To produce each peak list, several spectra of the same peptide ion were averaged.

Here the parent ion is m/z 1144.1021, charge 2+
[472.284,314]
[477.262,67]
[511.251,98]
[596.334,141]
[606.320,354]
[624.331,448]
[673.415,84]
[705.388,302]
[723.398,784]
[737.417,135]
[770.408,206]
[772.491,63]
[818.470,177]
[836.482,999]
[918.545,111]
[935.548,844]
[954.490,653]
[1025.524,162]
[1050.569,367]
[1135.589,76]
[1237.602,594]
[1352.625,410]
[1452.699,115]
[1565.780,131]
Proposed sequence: VFYTLVLVDPDAPSPSNPSLR - secure, 99%
Molecular formula: C105H163N25O32 | Matched intensity: 91% | Cleavages seen: 10 of 20 | Order not shown by the fragments: V1-T4, P10-D11, P13-S14, P15-N17, P18-R21
Identified fragments:
| m/z | ion |
|---|---|
| 472.28 | y(4) |
| 477.26 | internal-YTLV |
| 511.25 | b(4) |
| 596.33 | a(5) |
| 606.32 | b(5)-H2O |
| 624.33 | b(5) |
| 705.39 | b(6)-H2O |
| 723.40 | b(6) |
| 770.41 | y(7) |
| 818.47 | b(7)-H2O |
| 836.48 | b(7) |
| 935.55 | b(8) |
| 954.49 | y(9) |
| 1025.52 | y(10) |
| 1050.57 | b(9) |
| 1237.60 | y(12) |
| 1352.63 | y(13) |

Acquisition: Taxon: Zea mays. Ions fragmented via CID.